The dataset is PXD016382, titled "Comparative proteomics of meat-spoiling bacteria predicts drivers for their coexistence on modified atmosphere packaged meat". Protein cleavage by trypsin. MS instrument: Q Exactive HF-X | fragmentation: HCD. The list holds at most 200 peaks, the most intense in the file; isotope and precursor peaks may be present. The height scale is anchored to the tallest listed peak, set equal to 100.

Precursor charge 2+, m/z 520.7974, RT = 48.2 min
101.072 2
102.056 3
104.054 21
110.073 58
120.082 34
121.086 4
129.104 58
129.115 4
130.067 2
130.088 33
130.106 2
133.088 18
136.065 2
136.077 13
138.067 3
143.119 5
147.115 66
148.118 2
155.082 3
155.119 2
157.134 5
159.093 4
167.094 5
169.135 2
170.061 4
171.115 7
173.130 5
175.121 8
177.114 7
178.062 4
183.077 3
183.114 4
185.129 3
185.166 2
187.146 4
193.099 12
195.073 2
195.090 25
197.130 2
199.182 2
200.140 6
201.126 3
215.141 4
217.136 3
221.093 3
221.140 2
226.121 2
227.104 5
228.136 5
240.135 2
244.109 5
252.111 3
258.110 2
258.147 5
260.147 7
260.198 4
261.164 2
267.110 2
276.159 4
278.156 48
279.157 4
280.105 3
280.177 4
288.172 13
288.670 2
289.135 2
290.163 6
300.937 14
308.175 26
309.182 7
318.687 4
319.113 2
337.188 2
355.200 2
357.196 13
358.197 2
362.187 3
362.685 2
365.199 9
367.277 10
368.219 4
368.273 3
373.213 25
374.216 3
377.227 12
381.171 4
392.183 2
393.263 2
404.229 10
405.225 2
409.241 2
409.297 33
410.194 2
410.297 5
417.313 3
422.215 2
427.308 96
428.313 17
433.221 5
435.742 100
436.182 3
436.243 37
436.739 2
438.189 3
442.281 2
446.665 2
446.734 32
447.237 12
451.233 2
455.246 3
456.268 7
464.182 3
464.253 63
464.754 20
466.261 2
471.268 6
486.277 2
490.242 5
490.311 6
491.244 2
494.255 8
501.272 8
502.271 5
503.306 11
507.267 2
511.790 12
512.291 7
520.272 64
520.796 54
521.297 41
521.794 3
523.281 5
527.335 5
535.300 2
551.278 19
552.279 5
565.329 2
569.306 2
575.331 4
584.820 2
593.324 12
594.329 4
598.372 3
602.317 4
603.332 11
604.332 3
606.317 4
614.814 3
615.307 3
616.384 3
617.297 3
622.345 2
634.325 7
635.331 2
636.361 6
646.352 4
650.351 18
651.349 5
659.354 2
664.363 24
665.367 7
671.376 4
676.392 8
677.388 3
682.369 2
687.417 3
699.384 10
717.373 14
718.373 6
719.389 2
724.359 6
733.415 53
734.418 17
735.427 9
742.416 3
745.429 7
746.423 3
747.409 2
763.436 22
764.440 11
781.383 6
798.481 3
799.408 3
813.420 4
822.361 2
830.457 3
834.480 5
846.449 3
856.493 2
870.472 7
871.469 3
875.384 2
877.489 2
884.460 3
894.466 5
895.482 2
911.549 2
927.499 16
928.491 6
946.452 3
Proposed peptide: IGHGWLVMK (confidence 99%)
Elemental formula: C49H77N13O10S | Calculated monoisotopic mass: 1039.5637 Da | Share of listed intensity explained: 54% | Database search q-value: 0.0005 | Measured neutral mass: 1039.580 Da
Annotation: 104.054 (imm M), 110.073 (imm H), 129.104 (y1-H2O), 130.088 (y1-NH3), 143.119 (a2), 147.115 (y1), 148.118 (y1+i), 159.093 (imm W), 167.094 (int GH-CO), 171.115 (b2), 195.090 (int GH), 244.109 (int GW), 252.111 (int GHG), 260.147 (y2-H2O), 278.156 (y2), 279.157 (y2+i), 280.177 (a3), 290.163 (b3-H2O), 308.175 (b3), 357.196 (int GWL), 358.197 (int GWL+i), 365.199 (b4), 373.213 (b7-H2O^2), 377.227 (y3), 381.171 (int HGW), 435.742 (y7^2), 436.243 (y7^2+i), 456.268 (int GWLV), 464.253 (y8^2), 464.754 (y8^2+i), 490.311 (y4), 494.255 (int HGWL), 511.790 (precursor-H2O^2), 512.291 (precursor-H2O^2+i), 520.796 (precursor^2), 521.297 (precursor^2+i), 521.794 (precursor^2+2i), 523.281 (a5), 551.278 (b5), 552.279 (b5+i), 646.352 (b6-H2O), 664.363 (b6), 665.367 (b6+i), 676.392 (y5), 733.415 (y6), 734.418 (y6+i), 735.427 (y6+2i), 745.429 (b7-H2O), 763.436 (b7), 764.440 (b7+i), 870.472 (y7), 871.469 (y7+i), 927.499 (y8)